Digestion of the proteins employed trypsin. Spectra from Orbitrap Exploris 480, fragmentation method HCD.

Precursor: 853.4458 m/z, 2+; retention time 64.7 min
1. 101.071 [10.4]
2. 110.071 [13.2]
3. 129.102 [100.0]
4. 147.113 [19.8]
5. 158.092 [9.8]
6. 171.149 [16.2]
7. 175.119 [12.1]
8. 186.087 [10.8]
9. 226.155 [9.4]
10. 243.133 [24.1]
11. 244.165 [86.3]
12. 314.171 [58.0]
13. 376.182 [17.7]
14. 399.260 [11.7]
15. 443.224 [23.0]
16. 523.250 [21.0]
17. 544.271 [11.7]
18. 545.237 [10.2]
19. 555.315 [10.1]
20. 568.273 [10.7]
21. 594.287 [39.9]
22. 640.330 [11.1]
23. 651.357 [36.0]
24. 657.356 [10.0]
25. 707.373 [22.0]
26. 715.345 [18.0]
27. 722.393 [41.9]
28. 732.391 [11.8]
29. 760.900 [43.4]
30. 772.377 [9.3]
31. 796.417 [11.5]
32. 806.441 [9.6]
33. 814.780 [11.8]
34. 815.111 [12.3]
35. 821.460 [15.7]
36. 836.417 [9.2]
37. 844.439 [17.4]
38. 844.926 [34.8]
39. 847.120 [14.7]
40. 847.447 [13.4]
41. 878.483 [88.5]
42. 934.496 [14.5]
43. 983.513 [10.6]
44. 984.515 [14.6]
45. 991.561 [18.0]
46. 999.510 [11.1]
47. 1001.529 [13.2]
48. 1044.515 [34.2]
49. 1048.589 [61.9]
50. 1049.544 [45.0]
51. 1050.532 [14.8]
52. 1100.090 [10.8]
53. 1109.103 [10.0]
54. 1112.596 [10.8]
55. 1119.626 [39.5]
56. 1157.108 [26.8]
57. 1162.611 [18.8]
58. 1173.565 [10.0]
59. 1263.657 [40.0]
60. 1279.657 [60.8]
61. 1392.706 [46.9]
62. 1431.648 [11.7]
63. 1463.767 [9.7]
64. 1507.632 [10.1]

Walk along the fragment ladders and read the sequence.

The precursor m/z of 853.4458 at charge 2+ translates to a neutral mass of 1704.877 Da.

y series, read from the C-terminus, starting from water plus a proton (19.018):
y1 147.113: +128.095 = K
y3 376.182: +229.069 = a gap that fits D + N (order open)
y4 523.250: +147.068 = F
y5 594.287: +71.037 = A
y6 707.373: +113.086 = L/I
y7 806.441: +99.068 = V
y8 934.496: +128.055 = Q
y10 1162.611: +228.115 = a gap that fits D + L/I, or E + V (order open)
y11 1263.657: +101.046 = T
y12 1392.706: +129.049 = E
Spacing between the final y ion and MH+: 313.18 = residues not identified by this step

Beginning at a proton (1.007), read the b ions from the N-terminus:
b2 186.087: +185.080 = a gap that fits A + N, or G + Q (order open)
b4 443.224: +257.137 = a gap that fits E + K, or R + T (order open)
b5 544.271: +101.047 = T
b6 657.356: +113.085 = L/I
b7 772.377: +115.021 = D
b9 999.510: +227.133 = a gap that fits A + R, or L/I + N, or Q + V (order open)
b10 1112.596: +113.086 = L/I

Across the two ladders, b 186.087 to the complement of y 1392.706: 128.10 = K

Result: [gap 185.080]KETLDQVLAF[gap 229.069]K, incomplete where a mass is shown. L = Leu or Ile.

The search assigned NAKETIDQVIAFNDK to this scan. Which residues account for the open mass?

Gap 185.080 -> NA (185.080)
Gap 229.069 -> ND (229.070)
Calculated mass 1704.868 Da; observed 1704.877 Da.

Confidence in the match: probable, 90%
Matched peaks: 147.11 -> y1; 376.18 -> y3; 523.25 -> y4; 594.29 -> y5; 707.37 -> y6; 806.44 -> y7; 934.50 -> y8; 1162.61 -> y10; 1263.66 -> y11; 1392.71 -> y12; 760.90 -> y13^2; 796.42 -> y14^2; 186.09 -> b2; 443.22 -> b4; 544.27 -> b5; 657.36 -> b6; 772.38 -> b7; 999.51 -> b9; 1112.60 -> b10; 129.10 -> y1-H2O; 640.33 -> b6-NH3; 158.09 -> a2; 844.44 -> precursor-H2O^2; 844.93 -> precursor-NH3^2; 101.07 -> imm Q